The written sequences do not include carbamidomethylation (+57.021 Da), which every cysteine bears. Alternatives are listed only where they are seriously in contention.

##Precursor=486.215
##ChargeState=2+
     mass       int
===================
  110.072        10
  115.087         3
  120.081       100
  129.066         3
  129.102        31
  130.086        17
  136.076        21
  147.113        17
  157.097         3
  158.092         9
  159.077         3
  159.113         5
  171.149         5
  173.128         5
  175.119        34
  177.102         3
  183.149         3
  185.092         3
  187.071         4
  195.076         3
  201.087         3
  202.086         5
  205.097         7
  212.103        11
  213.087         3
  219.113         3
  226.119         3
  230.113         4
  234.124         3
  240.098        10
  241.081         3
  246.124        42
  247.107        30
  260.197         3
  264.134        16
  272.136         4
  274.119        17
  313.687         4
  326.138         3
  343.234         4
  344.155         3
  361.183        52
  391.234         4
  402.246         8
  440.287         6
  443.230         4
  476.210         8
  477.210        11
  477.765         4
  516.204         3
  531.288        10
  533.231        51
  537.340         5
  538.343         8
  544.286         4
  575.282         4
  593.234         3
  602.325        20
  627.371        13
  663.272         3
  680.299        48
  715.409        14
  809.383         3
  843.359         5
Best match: QYFGDGER 99%
Mods: none
Chemical formula: C42H58N12O15
Calculated mass: 970.4145 Da
Intensity explained: 53%
Bonds covered: 6 of 7
Order not shown by the fragments: G6-E7
Explained peaks: [(120.081, "Imm-F"), (136.076, "Imm-Y"), (158.092, "y1-NH3"), (159.077, "internal-GE-CO"), (175.119, "y1"), (177.102, "internal-FG-CO"), (187.071, "internal-GE"), (205.097, "internal-FG"), (264.134, "a2"), (274.119, "b2-H2O"), (344.155, "y3-NH3"), (361.183, "y3"), (476.210, "y4"), (477.210, "p-H2O 2+"), (516.204, "y5-NH3"), (533.231, "y5"), (593.234, "b5-H2O"), (663.272, "y6-NH3"), (680.299, "y6"), (843.359, "y7")]

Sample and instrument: The study's record names Spodoptera frugiperda and Trichoplusia ni. Sample conditions: strain: Sf21; material: cells; extract: tryptic peptides, high pH reversed-phase prefractionated; method: MaxQuant Andromeda peak list, HCD FTMS. Proteolysis was carried out with trypsin. The peak lists were processed by MaxQuant, which moves fragments of known charge to their 1+ m/z.